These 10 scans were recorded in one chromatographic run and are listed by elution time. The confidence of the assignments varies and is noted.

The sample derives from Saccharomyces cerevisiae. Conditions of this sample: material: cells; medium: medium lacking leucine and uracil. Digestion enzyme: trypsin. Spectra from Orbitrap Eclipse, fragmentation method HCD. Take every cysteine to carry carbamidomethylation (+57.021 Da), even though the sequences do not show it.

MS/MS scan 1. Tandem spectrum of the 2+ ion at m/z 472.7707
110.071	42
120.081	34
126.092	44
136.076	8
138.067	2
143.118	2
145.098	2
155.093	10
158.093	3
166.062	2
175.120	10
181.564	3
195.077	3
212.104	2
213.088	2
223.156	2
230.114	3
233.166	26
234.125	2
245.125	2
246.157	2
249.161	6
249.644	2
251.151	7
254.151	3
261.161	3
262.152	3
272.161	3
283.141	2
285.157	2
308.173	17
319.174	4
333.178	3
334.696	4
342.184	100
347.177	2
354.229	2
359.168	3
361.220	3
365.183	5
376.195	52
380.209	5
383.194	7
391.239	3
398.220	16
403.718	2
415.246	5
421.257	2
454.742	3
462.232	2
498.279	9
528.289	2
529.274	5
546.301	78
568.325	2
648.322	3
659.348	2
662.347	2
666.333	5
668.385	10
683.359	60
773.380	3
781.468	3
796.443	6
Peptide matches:
1. YLK(ac)HVSR - 99%
Chemical formula: C43H69N13O11
Calculated monoisotopic mass: 943.5240 Da
Precursor neutral mass: 943.527 Da
Peaks accounted for:
110.071	42	immonium H
120.081	34	unassigned
126.092	44	immonium K(ac)-NH3
136.076	8	immonium Y
138.067	2	unassigned
143.118	2	immonium K(ac)
145.098	2	unassigned
155.093	10	unassigned
158.093	3	y1-NH3
166.062	2	unassigned
175.120	10	y1
181.564	3	unassigned
195.077	3	unassigned
212.104	2	unassigned
213.088	2	unassigned
223.156	2	unassigned
230.114	3	unassigned
233.166	26	unassigned
234.125	2	unassigned
245.125	2	y2-NH3
246.157	2	unassigned
249.161	6	a2
249.644	2	y4(2+)
251.151	7	unassigned
254.151	3	unassigned
261.161	3	unassigned
262.152	3	y2
272.161	3	unassigned
283.141	2	unassigned
285.157	2	unassigned
308.173	17	unassigned
319.174	4	unassigned
333.178	3	unassigned
334.696	4	y5(2+)
342.184	100	unassigned
347.177	2	unassigned
354.229	2	unassigned
359.168	3	unassigned
361.220	3	y3
365.183	5	unassigned
376.195	52	unassigned
380.209	5	unassigned
383.194	7	unassigned
391.239	3	y6(2+)
398.220	16	unassigned
403.718	2	unassigned
415.246	5	unassigned
421.257	2	unassigned
454.742	3	unassigned
462.232	2	unassigned
498.279	9	y4
528.289	2	unassigned
529.274	5	unassigned
546.301	78	unassigned
568.325	2	unassigned
648.322	3	unassigned
659.348	2	unassigned
662.347	2	unassigned
666.333	5	unassigned
668.385	10	y5
683.359	60	unassigned
773.380	3	unassigned
781.468	3	y6
796.443	6	unassigned

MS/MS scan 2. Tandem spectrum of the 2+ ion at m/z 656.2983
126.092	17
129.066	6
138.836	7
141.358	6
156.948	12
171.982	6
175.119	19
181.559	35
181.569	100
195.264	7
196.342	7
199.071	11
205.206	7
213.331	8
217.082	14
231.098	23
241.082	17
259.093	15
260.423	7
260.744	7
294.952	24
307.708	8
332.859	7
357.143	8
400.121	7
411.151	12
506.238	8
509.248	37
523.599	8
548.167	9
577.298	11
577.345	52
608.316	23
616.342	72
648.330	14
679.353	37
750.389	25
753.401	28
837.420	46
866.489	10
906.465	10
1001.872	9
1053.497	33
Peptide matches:
1. EESESAAVYNGR - 99%
Chemical formula: C53H82N16O23
Calculated monoisotopic mass: 1310.5739 Da
Protein match: Transcription regulatory protein SNF2 (SNF2, P22082)
Precursor neutral mass: 1310.582 Da
Peaks accounted for:
126.092	17	unassigned
129.066	6	unassigned
138.836	7	unassigned
141.358	6	unassigned
156.948	12	unassigned
171.982	6	unassigned
175.119	19	y1
181.559	35	unassigned
181.569	100	unassigned
195.264	7	unassigned
196.342	7	unassigned
199.071	11	unassigned
205.206	7	unassigned
213.331	8	unassigned
217.082	14	unassigned
231.098	23	a2
241.082	17	b2-H2O
259.093	15	b2
260.423	7	unassigned
260.744	7	unassigned
294.952	24	unassigned
307.708	8	unassigned
332.859	7	unassigned
357.143	8	unassigned
400.121	7	unassigned
411.151	12	unassigned
506.238	8	unassigned
509.248	37	y4
523.599	8	unassigned
548.167	9	unassigned
577.298	11	unassigned
577.345	52	unassigned
608.316	23	y5
616.342	72	unassigned
648.330	14	unassigned
679.353	37	y6
750.389	25	y7
753.401	28	unassigned
837.420	46	y8
866.489	10	unassigned
906.465	10	unassigned
1001.872	9	unassigned
1053.497	33	y10

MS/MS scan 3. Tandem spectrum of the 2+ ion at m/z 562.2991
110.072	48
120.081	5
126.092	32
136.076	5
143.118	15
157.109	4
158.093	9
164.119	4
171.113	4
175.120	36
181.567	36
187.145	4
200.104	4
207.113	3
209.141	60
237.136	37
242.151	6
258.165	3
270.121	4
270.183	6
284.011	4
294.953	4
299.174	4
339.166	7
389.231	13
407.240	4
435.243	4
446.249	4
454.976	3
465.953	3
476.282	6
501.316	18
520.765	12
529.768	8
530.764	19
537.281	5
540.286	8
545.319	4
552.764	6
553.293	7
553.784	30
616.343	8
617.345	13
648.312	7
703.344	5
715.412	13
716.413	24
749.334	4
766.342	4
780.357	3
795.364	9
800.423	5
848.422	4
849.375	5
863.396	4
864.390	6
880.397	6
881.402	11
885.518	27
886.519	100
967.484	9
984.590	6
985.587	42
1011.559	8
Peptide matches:
1. RFTNELSTR - 55%
Precursor neutral mass: 1122.584 Da
Peaks accounted for:
110.072	48	unassigned
120.081	5	immonium F
126.092	32	unassigned
136.076	5	unassigned
143.118	15	unassigned
157.109	4	y1-H2O
158.093	9	y1-NH3
164.119	4	unassigned
171.113	4	unassigned
175.120	36	y1
181.567	36	unassigned
187.145	4	unassigned
200.104	4	unassigned
207.113	3	unassigned
209.141	60	unassigned
237.136	37	unassigned
242.151	6	unassigned
258.165	3	unassigned
270.121	4	unassigned
270.183	6	unassigned
284.011	4	unassigned
294.953	4	unassigned
299.174	4	unassigned
339.166	7	unassigned
389.231	13	unassigned
407.240	4	unassigned
435.243	4	unassigned
446.249	4	unassigned
454.976	3	unassigned
465.953	3	unassigned
476.282	6	y4
501.316	18	unassigned
520.765	12	unassigned
529.768	8	unassigned
530.764	19	unassigned
537.281	5	unassigned
540.286	8	unassigned
545.319	4	unassigned
552.764	6	unassigned
553.293	7	prec-H2O(2+)
553.784	30	prec-NH3(2+)
616.343	8	unassigned
617.345	13	unassigned
648.312	7	b5
703.344	5	unassigned
715.412	13	unassigned
716.413	24	unassigned
749.334	4	unassigned
766.342	4	unassigned
780.357	3	unassigned
795.364	9	unassigned
800.423	5	unassigned
848.422	4	b7
849.375	5	unassigned
863.396	4	unassigned
864.390	6	unassigned
880.397	6	unassigned
881.402	11	unassigned
885.518	27	unassigned
886.519	100	unassigned
967.484	9	y8
984.590	6	unassigned
985.587	42	unassigned
1011.559	8	unassigned

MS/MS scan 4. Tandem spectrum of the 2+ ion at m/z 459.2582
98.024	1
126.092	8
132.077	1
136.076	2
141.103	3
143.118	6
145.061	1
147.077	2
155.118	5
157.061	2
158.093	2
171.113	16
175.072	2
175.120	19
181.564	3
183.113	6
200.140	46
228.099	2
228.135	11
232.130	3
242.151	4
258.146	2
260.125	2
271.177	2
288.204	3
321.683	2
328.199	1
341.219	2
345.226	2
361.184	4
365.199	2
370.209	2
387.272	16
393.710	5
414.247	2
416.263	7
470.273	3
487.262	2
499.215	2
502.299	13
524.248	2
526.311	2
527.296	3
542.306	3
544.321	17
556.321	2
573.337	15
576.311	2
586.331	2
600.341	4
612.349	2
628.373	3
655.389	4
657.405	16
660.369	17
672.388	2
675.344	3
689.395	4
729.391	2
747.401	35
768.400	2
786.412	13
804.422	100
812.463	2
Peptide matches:
1. IGSSADVIR - 99%
Chemical formula: C38H68N12O14
Calculated monoisotopic mass: 916.4978 Da
Protein match: E3 ubiquitin-protein ligase TOM1 (TOM1, Q03280)
Precursor neutral mass: 916.502 Da
Peaks accounted for:
98.024	1	unassigned
126.092	8	unassigned
132.077	1	unassigned
136.076	2	unassigned
141.103	3	unassigned
143.118	6	a2
145.061	1	GS internal
147.077	2	SS-CO internal
155.118	5	unassigned
157.061	2	SS-H2O internal
158.093	2	y1-NH3
171.113	16	b2
175.072	2	SS internal
175.120	19	y1
181.564	3	unassigned
183.113	6	unassigned
200.140	46	unassigned
228.099	2	unassigned
228.135	11	unassigned
232.130	3	unassigned
242.151	4	unassigned
258.146	2	b3
260.125	2	unassigned
271.177	2	y2-NH3
288.204	3	y2
321.683	2	y6-H2O(2+)
328.199	1	unassigned
341.219	2	unassigned
345.226	2	unassigned
361.184	4	unassigned
365.199	2	y7-H2O(2+)
370.209	2	unassigned
387.272	16	y3
393.710	5	y8-H2O(2+)
414.247	2	unassigned
416.263	7	unassigned
470.273	3	unassigned
487.262	2	unassigned
499.215	2	unassigned
502.299	13	y4
524.248	2	unassigned
526.311	2	unassigned
527.296	3	unassigned
542.306	3	unassigned
544.321	17	unassigned
556.321	2	unassigned
573.337	15	y5
576.311	2	unassigned
586.331	2	unassigned
600.341	4	unassigned
612.349	2	unassigned
628.373	3	unassigned
655.389	4	unassigned
657.405	16	unassigned
660.369	17	y6
672.388	2	unassigned
675.344	3	unassigned
689.395	4	unassigned
729.391	2	y7-H2O
747.401	35	y7
768.400	2	unassigned
786.412	13	y8-H2O
804.422	100	y8
812.463	2	unassigned

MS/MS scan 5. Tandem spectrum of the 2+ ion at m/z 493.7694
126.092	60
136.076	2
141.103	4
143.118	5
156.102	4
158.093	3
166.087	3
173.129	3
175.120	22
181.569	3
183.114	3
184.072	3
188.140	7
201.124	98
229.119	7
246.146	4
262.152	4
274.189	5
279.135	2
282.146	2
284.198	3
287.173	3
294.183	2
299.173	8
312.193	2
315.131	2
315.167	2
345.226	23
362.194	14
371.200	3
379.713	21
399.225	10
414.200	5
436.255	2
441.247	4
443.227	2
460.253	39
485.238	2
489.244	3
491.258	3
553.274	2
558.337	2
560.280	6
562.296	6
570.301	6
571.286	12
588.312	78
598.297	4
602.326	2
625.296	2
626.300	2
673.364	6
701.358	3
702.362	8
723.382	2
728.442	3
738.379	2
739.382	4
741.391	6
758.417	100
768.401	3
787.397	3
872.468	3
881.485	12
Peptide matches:
1. DIK(ac)QDAVR - 99%
Chemical formula: C41H71N13O15
Calculated monoisotopic mass: 985.5193 Da
Protein match: RNA annealing protein YRA1 (YRA1, Q12159)
Precursor neutral mass: 985.524 Da
Peaks accounted for:
126.092	60	immonium K(ac)-NH3
136.076	2	unassigned
141.103	4	unassigned
143.118	5	immonium K(ac)
156.102	4	unassigned
158.093	3	y1-NH3
166.087	3	unassigned
173.129	3	unassigned
175.120	22	y1
181.569	3	unassigned
183.114	3	unassigned
184.072	3	unassigned
188.140	7	unassigned
201.124	98	a2
229.119	7	b2
246.146	4	unassigned
262.152	4	unassigned
274.189	5	y2
279.135	2	unassigned
282.146	2	unassigned
284.198	3	IK(ac) internal
287.173	3	unassigned
294.183	2	unassigned
299.173	8	K(ac)Q internal
312.193	2	unassigned
315.131	2	QDA internal
315.167	2	unassigned
345.226	23	y3
362.194	14	unassigned
371.200	3	y6-NH3(2+)
379.713	21	y6(2+)
399.225	10	b3
414.200	5	K(ac)QD internal
436.255	2	y7(2+)
441.247	4	unassigned
443.227	2	y4-NH3
460.253	39	y4
485.238	2	K(ac)QDA internal
489.244	3	unassigned
491.258	3	unassigned
553.274	2	unassigned
558.337	2	unassigned
560.280	6	unassigned
562.296	6	unassigned
570.301	6	y5-H2O
571.286	12	y5-NH3
588.312	78	y5
598.297	4	unassigned
602.326	2	unassigned
625.296	2	unassigned
626.300	2	unassigned
673.364	6	unassigned
701.358	3	unassigned
702.362	8	unassigned
723.382	2	unassigned
728.442	3	unassigned
738.379	2	unassigned
739.382	4	unassigned
741.391	6	y6-NH3
758.417	100	y6
768.401	3	unassigned
787.397	3	unassigned
872.468	3	unassigned
881.485	12	unassigned

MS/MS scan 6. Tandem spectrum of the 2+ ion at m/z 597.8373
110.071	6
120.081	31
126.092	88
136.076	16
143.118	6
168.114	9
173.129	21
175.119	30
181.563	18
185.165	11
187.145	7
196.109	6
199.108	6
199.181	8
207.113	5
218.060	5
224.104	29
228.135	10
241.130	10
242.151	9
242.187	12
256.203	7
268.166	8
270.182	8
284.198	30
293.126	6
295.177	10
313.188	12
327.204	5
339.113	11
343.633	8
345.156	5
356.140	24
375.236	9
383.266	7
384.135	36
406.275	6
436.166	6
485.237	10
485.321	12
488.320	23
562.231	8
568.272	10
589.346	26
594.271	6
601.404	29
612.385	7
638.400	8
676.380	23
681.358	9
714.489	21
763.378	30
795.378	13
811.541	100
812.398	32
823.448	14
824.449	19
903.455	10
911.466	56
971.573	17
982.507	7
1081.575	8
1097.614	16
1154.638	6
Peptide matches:
1. LK(ac)VMLYTER - 80%
Precursor neutral mass: 1193.660 Da
Peaks accounted for:
110.071	6	unassigned
120.081	31	unassigned
126.092	88	immonium K(ac)-NH3
136.076	16	immonium Y
143.118	6	immonium K(ac)
168.114	9	unassigned
173.129	21	unassigned
175.119	30	y1
181.563	18	unassigned
185.165	11	unassigned
187.145	7	unassigned
196.109	6	unassigned
199.108	6	unassigned
199.181	8	unassigned
207.113	5	unassigned
218.060	5	unassigned
224.104	29	unassigned
228.135	10	unassigned
241.130	10	unassigned
242.151	9	unassigned
242.187	12	unassigned
256.203	7	a2
268.166	8	unassigned
270.182	8	unassigned
284.198	30	b2
293.126	6	unassigned
295.177	10	unassigned
313.188	12	unassigned
327.204	5	unassigned
339.113	11	unassigned
343.633	8	unassigned
345.156	5	unassigned
356.140	24	unassigned
375.236	9	unassigned
383.266	7	b3
384.135	36	unassigned
406.275	6	unassigned
436.166	6	unassigned
485.237	10	unassigned
485.321	12	unassigned
488.320	23	unassigned
562.231	8	unassigned
568.272	10	y4
589.346	26	unassigned
594.271	6	unassigned
601.404	29	unassigned
612.385	7	unassigned
638.400	8	unassigned
676.380	23	unassigned
681.358	9	y5
714.489	21	unassigned
763.378	30	unassigned
795.378	13	y6-NH3
811.541	100	unassigned
812.398	32	y6
823.448	14	unassigned
824.449	19	unassigned
903.455	10	unassigned
911.466	56	y7
971.573	17	unassigned
982.507	7	unassigned
1081.575	8	y8
1097.614	16	unassigned
1154.638	6	unassigned

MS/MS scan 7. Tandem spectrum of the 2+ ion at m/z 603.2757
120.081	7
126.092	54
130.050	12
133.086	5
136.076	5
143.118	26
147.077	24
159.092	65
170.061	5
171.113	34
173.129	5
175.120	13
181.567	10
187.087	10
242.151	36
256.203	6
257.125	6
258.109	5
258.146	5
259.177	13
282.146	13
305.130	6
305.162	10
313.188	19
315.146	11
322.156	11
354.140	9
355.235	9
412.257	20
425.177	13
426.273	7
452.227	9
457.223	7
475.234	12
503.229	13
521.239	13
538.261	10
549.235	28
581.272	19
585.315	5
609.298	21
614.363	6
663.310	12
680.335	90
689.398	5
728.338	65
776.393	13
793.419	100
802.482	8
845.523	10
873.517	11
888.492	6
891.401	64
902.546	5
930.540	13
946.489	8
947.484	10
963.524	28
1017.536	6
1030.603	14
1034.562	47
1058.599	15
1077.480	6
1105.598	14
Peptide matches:
1. GAWYFENYR - 99%
Chemical formula: C58H72N14O15
Calculated monoisotopic mass: 1204.5302 Da
Protein match: Plasma membrane iron permease (FTR1, P40088)
Precursor neutral mass: 1204.537 Da
Peaks accounted for:
120.081	7	immonium F
126.092	54	unassigned
130.050	12	unassigned
133.086	5	unassigned
136.076	5	immonium Y
143.118	26	unassigned
147.077	24	unassigned
159.092	65	immonium W
170.061	5	unassigned
171.113	34	unassigned
173.129	5	unassigned
175.120	13	y1
181.567	10	unassigned
187.087	10	unassigned
242.151	36	unassigned
256.203	6	unassigned
257.125	6	unassigned
258.109	5	unassigned
258.146	5	unassigned
259.177	13	unassigned
282.146	13	unassigned
305.130	6	unassigned
305.162	10	unassigned
313.188	19	unassigned
315.146	11	b3
322.156	11	unassigned
354.140	9	unassigned
355.235	9	unassigned
412.257	20	unassigned
425.177	13	unassigned
426.273	7	unassigned
452.227	9	y3
457.223	7	unassigned
475.234	12	unassigned
503.229	13	unassigned
521.239	13	unassigned
538.261	10	unassigned
549.235	28	unassigned
581.272	19	y4
585.315	5	unassigned
609.298	21	unassigned
614.363	6	unassigned
663.310	12	unassigned
680.335	90	unassigned
689.398	5	unassigned
728.338	65	y5
776.393	13	unassigned
793.419	100	unassigned
802.482	8	unassigned
845.523	10	unassigned
873.517	11	unassigned
888.492	6	unassigned
891.401	64	y6
902.546	5	unassigned
930.540	13	unassigned
946.489	8	unassigned
947.484	10	unassigned
963.524	28	unassigned
1017.536	6	unassigned
1030.603	14	unassigned
1034.562	47	unassigned
1058.599	15	unassigned
1077.480	6	y7
1105.598	14	unassigned

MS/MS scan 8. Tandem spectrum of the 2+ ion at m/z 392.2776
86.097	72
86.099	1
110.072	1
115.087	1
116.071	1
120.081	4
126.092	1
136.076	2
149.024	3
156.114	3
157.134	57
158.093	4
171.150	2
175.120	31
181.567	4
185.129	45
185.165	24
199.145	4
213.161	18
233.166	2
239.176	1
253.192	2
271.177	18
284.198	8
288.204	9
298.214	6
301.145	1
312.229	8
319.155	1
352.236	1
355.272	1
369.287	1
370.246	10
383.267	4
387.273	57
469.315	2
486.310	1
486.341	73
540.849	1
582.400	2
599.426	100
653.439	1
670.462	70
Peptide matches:
1. LALVVIR - 99%
Chemical formula: C37H70N10O8
Calculated monoisotopic mass: 782.5378 Da
Protein match: eIF-2-alpha kinase activator GCN1 (GCN1, P33892)
Precursor neutral mass: 782.541 Da
Peaks accounted for:
86.097	72	immonium L/I
86.099	1	unassigned
110.072	1	unassigned
115.087	1	unassigned
116.071	1	unassigned
120.081	4	unassigned
126.092	1	unassigned
136.076	2	unassigned
149.024	3	unassigned
156.114	3	unassigned
157.134	57	a2
158.093	4	y1-NH3
171.150	2	VV-CO internal
175.120	31	y1
181.567	4	unassigned
185.129	45	b2
185.165	24	LV-CO internal
199.145	4	VV internal
213.161	18	LV internal
233.166	2	unassigned
239.176	1	unassigned
253.192	2	unassigned
271.177	18	y2-NH3
284.198	8	ALV internal
288.204	9	y2
298.214	6	b3
301.145	1	unassigned
312.229	8	LVV internal
319.155	1	unassigned
352.236	1	unassigned
355.272	1	unassigned
369.287	1	unassigned
370.246	10	y3-NH3
383.267	4	ALVV internal
387.273	57	y3
469.315	2	y4-NH3
486.310	1	unassigned
486.341	73	y4
540.849	1	unassigned
582.400	2	y5-NH3
599.426	100	y5
653.439	1	y6-NH3
670.462	70	y6

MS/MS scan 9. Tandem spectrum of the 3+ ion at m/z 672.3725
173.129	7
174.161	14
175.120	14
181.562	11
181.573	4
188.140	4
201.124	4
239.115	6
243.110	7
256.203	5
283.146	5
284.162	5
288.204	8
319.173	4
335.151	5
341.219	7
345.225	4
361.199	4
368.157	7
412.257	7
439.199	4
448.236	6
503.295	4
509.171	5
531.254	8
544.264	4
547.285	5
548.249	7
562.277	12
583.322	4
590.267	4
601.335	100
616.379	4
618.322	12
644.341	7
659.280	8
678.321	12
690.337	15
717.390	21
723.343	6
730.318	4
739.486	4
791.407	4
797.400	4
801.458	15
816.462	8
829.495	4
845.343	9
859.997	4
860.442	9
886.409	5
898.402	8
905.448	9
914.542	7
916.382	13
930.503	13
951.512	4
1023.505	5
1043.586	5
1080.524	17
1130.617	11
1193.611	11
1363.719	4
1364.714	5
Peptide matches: unassigned
Precursor neutral mass: 2014.096 Da

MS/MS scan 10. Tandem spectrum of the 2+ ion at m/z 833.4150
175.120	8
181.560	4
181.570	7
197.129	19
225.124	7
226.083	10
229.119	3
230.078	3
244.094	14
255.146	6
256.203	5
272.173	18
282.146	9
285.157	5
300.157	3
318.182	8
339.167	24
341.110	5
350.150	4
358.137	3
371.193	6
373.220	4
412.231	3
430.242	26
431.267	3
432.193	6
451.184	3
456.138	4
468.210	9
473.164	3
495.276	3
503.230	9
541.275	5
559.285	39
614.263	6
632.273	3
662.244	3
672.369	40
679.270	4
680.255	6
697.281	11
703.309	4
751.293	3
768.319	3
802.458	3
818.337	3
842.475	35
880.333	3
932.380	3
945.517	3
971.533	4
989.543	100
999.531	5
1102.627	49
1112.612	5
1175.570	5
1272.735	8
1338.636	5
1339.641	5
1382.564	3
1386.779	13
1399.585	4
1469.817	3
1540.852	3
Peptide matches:
1. LDVYDEEWLNTIR - 90%
Chemical formula: C75H112N18O25
Calculated monoisotopic mass: 1664.8046 Da
Protein match: Seipin (SEI1, Q06058)
Precursor neutral mass: 1664.815 Da
Peaks accounted for:
175.120	8	y1
181.560	4	unassigned
181.570	7	unassigned
197.129	19	unassigned
225.124	7	unassigned
226.083	10	unassigned
229.119	3	b2
230.078	3	unassigned
244.094	14	unassigned
255.146	6	unassigned
256.203	5	unassigned
272.173	18	unassigned
282.146	9	unassigned
285.157	5	unassigned
300.157	3	unassigned
318.182	8	unassigned
339.167	24	unassigned
341.110	5	unassigned
350.150	4	unassigned
358.137	3	unassigned
371.193	6	unassigned
373.220	4	unassigned
412.231	3	unassigned
430.242	26	unassigned
431.267	3	unassigned
432.193	6	unassigned
451.184	3	unassigned
456.138	4	unassigned
468.210	9	unassigned
473.164	3	unassigned
495.276	3	unassigned
503.230	9	unassigned
541.275	5	unassigned
559.285	39	unassigned
614.263	6	unassigned
632.273	3	unassigned
662.244	3	unassigned
672.369	40	unassigned
679.270	4	unassigned
680.255	6	unassigned
697.281	11	unassigned
703.309	4	unassigned
751.293	3	unassigned
768.319	3	unassigned
802.458	3	y6
818.337	3	unassigned
842.475	35	unassigned
880.333	3	unassigned
932.380	3	unassigned
945.517	3	unassigned
971.533	4	unassigned
989.543	100	unassigned
999.531	5	unassigned
1102.627	49	unassigned
1112.612	5	unassigned
1175.570	5	y9
1272.735	8	unassigned
1338.636	5	y10
1339.641	5	y10+i
1382.564	3	unassigned
1386.779	13	unassigned
1399.585	4	unassigned
1469.817	3	unassigned
1540.852	3	unassigned